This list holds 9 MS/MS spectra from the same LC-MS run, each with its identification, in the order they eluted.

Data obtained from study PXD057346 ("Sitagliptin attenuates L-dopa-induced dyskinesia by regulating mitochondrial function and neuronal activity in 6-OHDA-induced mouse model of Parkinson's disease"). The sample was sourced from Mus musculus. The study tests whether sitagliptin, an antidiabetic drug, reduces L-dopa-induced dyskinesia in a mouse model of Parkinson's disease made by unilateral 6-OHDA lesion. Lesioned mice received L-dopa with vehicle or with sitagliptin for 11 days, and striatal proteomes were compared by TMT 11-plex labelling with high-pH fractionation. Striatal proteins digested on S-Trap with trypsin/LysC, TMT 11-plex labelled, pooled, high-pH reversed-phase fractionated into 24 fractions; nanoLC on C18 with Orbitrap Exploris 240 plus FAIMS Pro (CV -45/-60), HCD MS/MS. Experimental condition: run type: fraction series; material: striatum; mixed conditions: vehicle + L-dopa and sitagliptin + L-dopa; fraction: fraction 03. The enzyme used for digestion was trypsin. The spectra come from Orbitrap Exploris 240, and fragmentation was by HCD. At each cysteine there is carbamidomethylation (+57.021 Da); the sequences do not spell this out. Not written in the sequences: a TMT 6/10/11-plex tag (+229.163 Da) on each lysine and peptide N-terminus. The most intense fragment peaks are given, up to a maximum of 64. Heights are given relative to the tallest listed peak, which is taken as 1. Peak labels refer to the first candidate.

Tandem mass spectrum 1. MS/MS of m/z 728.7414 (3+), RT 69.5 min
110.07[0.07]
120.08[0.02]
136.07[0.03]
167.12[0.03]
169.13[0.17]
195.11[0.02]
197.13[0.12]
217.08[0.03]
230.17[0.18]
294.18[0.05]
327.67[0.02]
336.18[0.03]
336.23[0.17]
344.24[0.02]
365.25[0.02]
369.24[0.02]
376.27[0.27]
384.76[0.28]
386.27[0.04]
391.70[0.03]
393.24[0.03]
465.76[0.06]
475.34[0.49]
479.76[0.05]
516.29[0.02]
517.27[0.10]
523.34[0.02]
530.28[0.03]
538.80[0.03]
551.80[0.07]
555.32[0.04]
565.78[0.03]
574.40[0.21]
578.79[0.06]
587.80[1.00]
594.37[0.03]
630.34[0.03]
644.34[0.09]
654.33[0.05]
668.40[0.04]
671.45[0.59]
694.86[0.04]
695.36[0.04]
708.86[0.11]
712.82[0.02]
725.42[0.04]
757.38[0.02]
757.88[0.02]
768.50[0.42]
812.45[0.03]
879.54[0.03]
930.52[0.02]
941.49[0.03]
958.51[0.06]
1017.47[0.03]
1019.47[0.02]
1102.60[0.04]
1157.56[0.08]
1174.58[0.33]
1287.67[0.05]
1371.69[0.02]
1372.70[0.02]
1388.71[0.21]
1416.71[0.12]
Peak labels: 376.27 is y1, 475.34 is y2, 574.40 is y3, 671.45 is y4, 336.23 is y4++, 768.50 is y5, 384.76 is y5++, 386.27 is b1, 958.51 is b6, 479.76 is b6++, 530.28 is b7++, 1174.58 is b8, 587.80 is b8++, 1287.67 is b9, 644.34 is b9++, 1416.71 is b10, 708.86 is b10++, 757.38 is b11++, 879.54 is y6-H2O, 555.32 is b2-NH3, 668.40 is b3-NH3, 725.42 is b4-NH3, 812.45 is b5-NH3, 941.49 is b6-NH3, 1157.56 is b8-NH3, 578.79 is b8-H2O++, 930.52 is a6, 1388.71 is a10, 167.12 is internal PP-CO, 169.13 is internal PV-CO, 195.11 is internal PP, 197.13 is internal PV, 217.08 is internal SE, 294.18 is internal PPV, 393.24 is internal PPVV, 230.17 is whole tag, 757.88 is b11++ 13C
Plausible peptides:
  RWIGSETDLEPPVVK - 99%
Matched intensity: 86%; Protein: Protein phosphatase 1 regulatory subunit 12A (Ppp1r12a, Q9DBR7); Protein positions: 16-30; Organism: Mus musculus; Observed mass: 2183.202 Da

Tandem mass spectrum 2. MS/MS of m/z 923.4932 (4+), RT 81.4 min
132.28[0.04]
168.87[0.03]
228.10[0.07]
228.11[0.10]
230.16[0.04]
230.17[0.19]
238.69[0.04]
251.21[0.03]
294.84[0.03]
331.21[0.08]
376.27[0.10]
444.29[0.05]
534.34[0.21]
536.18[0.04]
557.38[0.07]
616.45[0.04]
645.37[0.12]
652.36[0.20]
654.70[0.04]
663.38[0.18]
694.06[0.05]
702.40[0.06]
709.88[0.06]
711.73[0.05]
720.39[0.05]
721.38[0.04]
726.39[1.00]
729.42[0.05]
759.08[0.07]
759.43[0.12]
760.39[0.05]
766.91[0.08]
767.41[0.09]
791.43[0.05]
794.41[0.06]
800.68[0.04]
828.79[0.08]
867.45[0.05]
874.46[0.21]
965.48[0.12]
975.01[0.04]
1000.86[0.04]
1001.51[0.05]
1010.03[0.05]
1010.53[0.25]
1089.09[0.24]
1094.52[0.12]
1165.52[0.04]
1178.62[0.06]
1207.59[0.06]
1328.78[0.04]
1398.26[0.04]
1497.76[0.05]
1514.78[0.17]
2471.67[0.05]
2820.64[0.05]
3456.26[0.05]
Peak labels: 376.27 is y1, 534.34 is y3, 663.38 is y4, 794.41 is y5, 965.48 is y7, 1094.52 is y8, 1514.78 is y12, 720.39 is y16+++, 331.21 is b1, 444.29 is b2, 557.38 is b3, 759.43 is b5, 874.46 is b6, 766.91 is b9++, 1089.09 is b13++, 726.39 is b13+++, 828.79 is b16+++, 645.37 is y4-H2O, 1497.76 is y12-NH3, 230.17 is whole tag, 767.41 is b9++ 13C
Plausible peptides:
  TILSDDWKDAKTDPPIIEGNMESAK - 99%
Matched intensity: 62%; Protein: Contactin-1 (Cntn1, P12960); Protein positions: 645-669; Organism: Mus musculus; Observed mass: 3689.944 Da

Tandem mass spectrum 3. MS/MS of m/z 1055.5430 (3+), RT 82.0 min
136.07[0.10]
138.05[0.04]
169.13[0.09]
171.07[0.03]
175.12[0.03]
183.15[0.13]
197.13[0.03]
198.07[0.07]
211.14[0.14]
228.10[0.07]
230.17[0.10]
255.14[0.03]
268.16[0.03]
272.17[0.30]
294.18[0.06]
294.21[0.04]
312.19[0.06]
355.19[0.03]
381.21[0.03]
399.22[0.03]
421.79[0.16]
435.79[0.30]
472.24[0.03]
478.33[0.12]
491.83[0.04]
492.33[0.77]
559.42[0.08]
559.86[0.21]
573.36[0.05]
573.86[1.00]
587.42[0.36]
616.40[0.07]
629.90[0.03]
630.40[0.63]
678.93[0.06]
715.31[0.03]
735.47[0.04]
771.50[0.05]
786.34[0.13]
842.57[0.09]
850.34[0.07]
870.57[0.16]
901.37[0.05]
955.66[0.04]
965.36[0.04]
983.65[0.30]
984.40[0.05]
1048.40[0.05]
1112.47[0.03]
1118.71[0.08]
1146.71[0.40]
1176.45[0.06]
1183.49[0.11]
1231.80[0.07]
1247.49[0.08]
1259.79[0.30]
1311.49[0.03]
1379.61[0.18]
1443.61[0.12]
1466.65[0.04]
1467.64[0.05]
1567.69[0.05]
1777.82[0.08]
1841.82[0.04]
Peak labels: 175.12 is y1, 272.17 is y2, 472.24 is y4, 850.34 is y7, 965.36 is y8, 1311.49 is y11, 587.42 is b1, 294.21 is b1++, 771.50 is b3, 870.57 is b4, 435.79 is b4++, 983.65 is b5, 492.33 is b5++, 1146.71 is b6, 573.86 is b6++, 1259.79 is b7, 630.40 is b7++, 678.93 is b8++, 735.47 is b9++, 255.14 is y2-NH3, 715.31 is y6-CH4SO, 786.34 is y7-CH4SO, 901.37 is y8-CH4SO, 1048.40 is y9-CH4SO, 1176.45 is y10-CH4SO, 1247.49 is y11-CH4SO, 1443.61 is y13-CH4SO, 1841.82 is y17-CH4SO, 559.42 is a1, 842.57 is a4, 955.66 is a5, 1118.71 is a6, 1231.80 is a7, 169.13 is internal PV-CO, 183.15 is internal LP-CO, 197.13 is internal PV, 211.14 is internal LP, 268.16 is internal PVA, 294.18 is internal PLT-H2O, 312.19 is internal PLT, 355.19 is internal SPVA, 399.22 is internal PLTS, 136.07 is immonium Y, 230.17 is whole tag
Plausible peptides:
  KPSVLYLPLTSPVAQM[+15.9949]DACM[+15.9949]AEPR - 99%
Matched intensity: 81%; Protein: NHS-like protein 2 (Nhsl2, B1AXH1); Protein positions: 1001-1024; Organism: Mus musculus; Observed mass: 3163.607 Da

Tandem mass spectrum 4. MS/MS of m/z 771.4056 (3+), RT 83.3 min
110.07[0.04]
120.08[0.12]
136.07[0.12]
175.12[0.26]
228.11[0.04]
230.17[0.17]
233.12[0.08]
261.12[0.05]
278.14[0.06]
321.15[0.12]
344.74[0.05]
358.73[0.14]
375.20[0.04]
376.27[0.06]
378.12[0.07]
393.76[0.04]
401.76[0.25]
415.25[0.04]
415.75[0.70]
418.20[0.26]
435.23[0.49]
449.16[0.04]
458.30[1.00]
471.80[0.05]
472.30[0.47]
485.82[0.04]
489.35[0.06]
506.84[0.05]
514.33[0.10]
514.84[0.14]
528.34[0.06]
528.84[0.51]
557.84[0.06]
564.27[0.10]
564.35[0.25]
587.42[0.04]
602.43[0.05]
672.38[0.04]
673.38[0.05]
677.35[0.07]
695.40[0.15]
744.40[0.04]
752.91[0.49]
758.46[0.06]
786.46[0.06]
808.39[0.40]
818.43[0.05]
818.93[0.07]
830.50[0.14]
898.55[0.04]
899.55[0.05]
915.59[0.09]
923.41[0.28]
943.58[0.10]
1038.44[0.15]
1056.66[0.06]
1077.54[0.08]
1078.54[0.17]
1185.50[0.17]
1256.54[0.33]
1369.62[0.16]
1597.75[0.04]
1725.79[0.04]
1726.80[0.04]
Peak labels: 175.12 is y1, 435.23 is y3, 564.27 is y4, 677.35 is y5, 808.39 is y6, 923.41 is y7, 1038.44 is y8, 1185.50 is y9, 1256.54 is y10, 1369.62 is y11, 1725.79 is y14, 587.42 is b1, 358.73 is b2++, 830.50 is b3, 415.75 is b3++, 943.58 is b4, 472.30 is b4++, 1056.66 is b5, 528.84 is b5++, 564.35 is b6++, 695.40 is b8++, 752.91 is b9++, 818.43 is b10++, 321.15 is y2-NH3, 418.20 is y3-NH3, 744.40 is b9-NH3++, 915.59 is a4, 233.12 is internal PY-CO, 261.12 is internal PY, 378.12 is internal FDD, 449.16 is internal AFDD, 120.08 is immonium F, 136.07 is immonium Y, 230.17 is whole tag, 818.93 is b10++ 13C, 1726.80 is y14 13C
Plausible peptides:
  KENIIAFDDMIEPYR - 99%
Matched intensity: 71%; Protein: Solute carrier family 12 member 2 (Slc12a2, P55012); Protein positions: 1091-1105; Organism: Mus musculus; Observed mass: 2311.195 Da

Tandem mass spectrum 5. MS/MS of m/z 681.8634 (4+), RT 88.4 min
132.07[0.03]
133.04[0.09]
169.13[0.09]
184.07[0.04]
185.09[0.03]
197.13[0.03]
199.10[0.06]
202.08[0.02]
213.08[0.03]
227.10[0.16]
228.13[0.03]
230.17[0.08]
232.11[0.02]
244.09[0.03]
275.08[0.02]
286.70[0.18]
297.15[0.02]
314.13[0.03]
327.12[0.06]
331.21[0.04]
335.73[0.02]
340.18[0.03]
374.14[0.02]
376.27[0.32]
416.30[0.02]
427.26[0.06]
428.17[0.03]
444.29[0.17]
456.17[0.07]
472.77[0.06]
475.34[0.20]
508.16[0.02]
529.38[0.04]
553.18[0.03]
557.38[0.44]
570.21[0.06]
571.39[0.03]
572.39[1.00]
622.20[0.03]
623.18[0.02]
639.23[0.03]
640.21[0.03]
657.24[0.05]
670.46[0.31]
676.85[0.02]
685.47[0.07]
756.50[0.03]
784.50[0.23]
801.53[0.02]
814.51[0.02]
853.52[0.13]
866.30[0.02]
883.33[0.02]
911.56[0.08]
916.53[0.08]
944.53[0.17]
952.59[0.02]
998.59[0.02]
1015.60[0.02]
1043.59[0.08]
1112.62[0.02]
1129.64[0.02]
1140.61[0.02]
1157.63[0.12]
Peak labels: 376.27 is y1, 475.34 is y2, 572.39 is y3, 286.70 is y3++, 685.47 is y4, 814.51 is y5, 911.56 is y6, 998.59 is y7, 331.21 is b1, 444.29 is b2, 557.38 is b3, 670.46 is b4, 784.50 is b5, 944.53 is b6, 1043.59 is b7, 1157.63 is b8, 1140.61 is b8-NH3, 416.30 is a2, 529.38 is a3, 756.50 is a5, 916.53 is a6, 1015.60 is a7, 1129.64 is a8, 169.13 is internal PV-CO, 184.07 is internal NS-H2O, 185.09 is internal SP, 197.13 is internal PV, 199.10 is internal PE-CO, 202.08 is internal NS, 213.08 is internal PD, 227.10 is internal PE, 228.13 is internal LN, 244.09 is internal NE, 275.08 is internal NC, 314.13 is internal SPE, 327.12 is internal NPD, 340.18 is internal PEI, 374.14 is internal NCV, 428.17 is internal ENSP, 456.17 is internal PDNE, 570.21 is internal PDNEN, 657.24 is internal PDNENS, 133.04 is immonium C(cam), 230.17 is whole tag
Plausible peptides:
  TLILNCVNPDNENSPEIPVK - 99%
Matched intensity: 88%; Protein: Plexin-A2 (Plxna2, P70207); Protein positions: 1499-1518; Organism: Mus musculus; Observed mass: 2723.424 Da

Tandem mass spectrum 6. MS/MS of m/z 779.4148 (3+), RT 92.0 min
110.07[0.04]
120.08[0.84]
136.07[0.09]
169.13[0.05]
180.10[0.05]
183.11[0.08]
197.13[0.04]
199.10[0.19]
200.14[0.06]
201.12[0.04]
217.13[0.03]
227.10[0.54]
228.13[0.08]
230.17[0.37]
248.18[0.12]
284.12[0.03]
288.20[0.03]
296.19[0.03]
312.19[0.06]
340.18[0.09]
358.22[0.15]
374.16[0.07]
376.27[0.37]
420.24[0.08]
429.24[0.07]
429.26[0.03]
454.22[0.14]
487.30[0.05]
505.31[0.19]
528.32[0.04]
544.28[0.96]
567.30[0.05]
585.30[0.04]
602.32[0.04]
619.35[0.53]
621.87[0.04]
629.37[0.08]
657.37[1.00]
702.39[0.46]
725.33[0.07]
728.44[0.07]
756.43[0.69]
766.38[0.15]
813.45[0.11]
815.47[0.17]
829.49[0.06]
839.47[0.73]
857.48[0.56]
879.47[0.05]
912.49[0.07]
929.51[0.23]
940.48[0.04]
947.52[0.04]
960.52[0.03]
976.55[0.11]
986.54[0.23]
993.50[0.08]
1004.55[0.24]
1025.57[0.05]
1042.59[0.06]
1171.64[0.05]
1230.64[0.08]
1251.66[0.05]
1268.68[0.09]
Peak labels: 376.27 is y1, 505.31 is y2, 619.35 is y3, 766.38 is y4, 879.47 is y5, 993.50 is y6, 358.22 is b1, 429.26 is b2, 544.28 is b3, 657.37 is b4, 756.43 is b5, 857.48 is b6, 1004.55 is b7, 1230.64 is b9, 487.30 is y2-H2O, 602.32 is y3-NH3, 702.39 is y4-CH4SO, 815.47 is y5-CH4SO, 929.51 is y6-CH4SO, 1042.59 is y7-CH4SO, 1171.64 is y8-CH4SO, 1268.68 is y9-CH4SO, 839.47 is b6-H2O, 986.54 is b7-H2O, 629.37 is a4, 728.44 is a5, 829.49 is a6, 976.55 is a7, 183.11 is internal VT-H2O, 199.10 is internal PE-CO, 200.14 is internal IN-CO, 201.12 is internal VT, 227.10 is internal PE, 228.13 is internal IN, 340.18 is internal PEI, 374.16 is internal FPE, 454.22 is internal PEIN, 567.30 is internal PEINL, 120.08 is immonium F, 230.17 is whole tag
Plausible peptides:
  QADIVTFPEINLM[+15.9949]NEK - 99%
Matched intensity: 88%; Protein: Nesprin-1 (Syne1, Q6ZWR6); Protein positions: 4578-4593; Organism: Mus musculus; Observed mass: 2335.223 Da

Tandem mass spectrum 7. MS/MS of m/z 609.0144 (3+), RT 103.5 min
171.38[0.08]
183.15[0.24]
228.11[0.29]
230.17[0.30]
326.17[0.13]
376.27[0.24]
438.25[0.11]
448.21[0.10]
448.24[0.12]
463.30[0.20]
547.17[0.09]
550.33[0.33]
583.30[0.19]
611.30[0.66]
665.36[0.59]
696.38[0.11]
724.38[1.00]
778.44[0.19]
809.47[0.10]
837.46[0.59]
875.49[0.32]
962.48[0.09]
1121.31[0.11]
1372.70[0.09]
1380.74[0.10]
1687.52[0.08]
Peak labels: 376.27 is y1, 463.30 is y2, 550.33 is y3, 665.36 is y4, 778.44 is y5, 875.49 is y6, 438.25 is y6++, 448.24 is b2, 611.30 is b3, 724.38 is b4, 837.46 is b5, 583.30 is a3, 696.38 is a4, 809.47 is a5, 326.17 is internal PLD, 230.17 is whole tag
Plausible peptides:
  MSYLLLPLDSSK - 99%
Matched intensity: 80%; Protein: Myotubularin-related protein 5 (Sbf1, Q6ZPE2); Protein positions: 764-775; Organism: Mus musculus; Observed mass: 1824.021 Da

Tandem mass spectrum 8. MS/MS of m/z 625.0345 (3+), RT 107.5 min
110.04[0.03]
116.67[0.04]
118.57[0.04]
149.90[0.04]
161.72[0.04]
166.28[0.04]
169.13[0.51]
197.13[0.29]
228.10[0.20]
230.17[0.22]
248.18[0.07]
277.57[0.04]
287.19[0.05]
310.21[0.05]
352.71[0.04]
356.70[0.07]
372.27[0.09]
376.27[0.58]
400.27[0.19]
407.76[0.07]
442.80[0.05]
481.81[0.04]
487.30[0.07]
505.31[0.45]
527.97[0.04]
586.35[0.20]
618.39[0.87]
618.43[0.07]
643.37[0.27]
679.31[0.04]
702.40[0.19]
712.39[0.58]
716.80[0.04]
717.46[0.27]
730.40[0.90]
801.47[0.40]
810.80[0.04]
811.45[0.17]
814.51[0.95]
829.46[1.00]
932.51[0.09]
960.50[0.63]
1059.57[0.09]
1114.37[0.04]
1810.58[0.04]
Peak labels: 376.27 is y1, 505.31 is y2, 618.39 is y3, 717.46 is y4, 814.51 is y5, 407.76 is y5++, 287.19 is b1, 400.27 is b2, 586.35 is b3, 643.37 is b4, 730.40 is b5, 829.46 is b6, 960.50 is b7, 1059.57 is b8, 487.30 is y2-H2O, 712.39 is b5-H2O, 811.45 is b6-H2O, 372.27 is a2, 702.40 is a5, 801.47 is a6, 932.51 is a7, 169.13 is internal VP-CO, 197.13 is internal VP, 310.21 is internal PVL, 230.17 is whole tag
Plausible peptides:
  GLWGSVMVPVLEK - 90%
Matched intensity: 90%; Protein: Pleckstrin homology domain-containing family G member 5 (Plekhg5, Q66T02); Protein positions: 466-478; Organism: Mus musculus; Observed mass: 1872.082 Da

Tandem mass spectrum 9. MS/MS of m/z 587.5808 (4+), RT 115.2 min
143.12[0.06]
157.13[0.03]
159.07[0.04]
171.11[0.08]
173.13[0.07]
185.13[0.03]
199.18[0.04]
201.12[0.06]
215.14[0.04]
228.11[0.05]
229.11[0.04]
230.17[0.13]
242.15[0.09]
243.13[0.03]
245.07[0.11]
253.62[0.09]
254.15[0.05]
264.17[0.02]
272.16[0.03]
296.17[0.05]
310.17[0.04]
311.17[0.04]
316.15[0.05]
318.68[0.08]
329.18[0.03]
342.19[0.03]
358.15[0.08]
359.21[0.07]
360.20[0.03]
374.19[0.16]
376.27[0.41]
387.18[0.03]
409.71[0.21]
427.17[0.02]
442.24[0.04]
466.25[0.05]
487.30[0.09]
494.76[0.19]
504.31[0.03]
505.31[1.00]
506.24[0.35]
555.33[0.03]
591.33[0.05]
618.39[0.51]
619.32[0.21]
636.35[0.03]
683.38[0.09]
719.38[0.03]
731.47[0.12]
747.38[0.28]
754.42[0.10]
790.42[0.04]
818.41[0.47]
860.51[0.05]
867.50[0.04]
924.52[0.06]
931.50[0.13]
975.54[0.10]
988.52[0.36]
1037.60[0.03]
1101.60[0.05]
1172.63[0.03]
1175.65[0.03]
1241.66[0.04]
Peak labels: 376.27 is y1, 505.31 is y2, 618.39 is y3, 731.47 is y4, 860.51 is y5, 975.54 is y6, 1175.65 is y8, 359.21 is b1, 506.24 is b2, 619.32 is b3, 747.38 is b4, 818.41 is b5, 931.50 is b6, 988.52 is b7, 1101.60 is b8, 1172.63 is b9, 487.30 is y2-H2O, 442.24 is b2-CH4SO, 555.33 is b3-CH4SO, 683.38 is b4-CH4SO, 754.42 is b5-CH4SO, 867.50 is b6-CH4SO, 924.52 is b7-CH4SO, 1037.60 is b8-CH4SO, 1241.66 is b10-H2O, 591.33 is a3, 719.38 is a4, 790.42 is a5, 143.12 is internal LG-CO, 157.13 is internal AL-CO, 159.07 is internal AS, 171.11 is internal LG, 173.13 is internal SI-CO, 185.13 is internal AL, 201.12 is internal SI, 215.14 is internal EL-CO, 229.11 is internal ID, 242.15 is internal LQ, 243.13 is internal EL, 245.07 is internal DE, 254.15 is internal LAS-H2O, 272.16 is internal LAS, 316.15 is internal SID, 329.18 is internal GLAS, 358.15 is internal IDE, 387.18 is internal ASID, 230.17 is whole tag
Plausible peptides:
  EM[+15.9949]LQALGLASIDELIEK - 90%
Matched intensity: 83%; Protein: Glycine dehydrogenase (decarboxylating), mitochondrial (Gldc, Q91W43); Protein positions: 82-98; Organism: Mus musculus; Observed mass: 2346.294 Da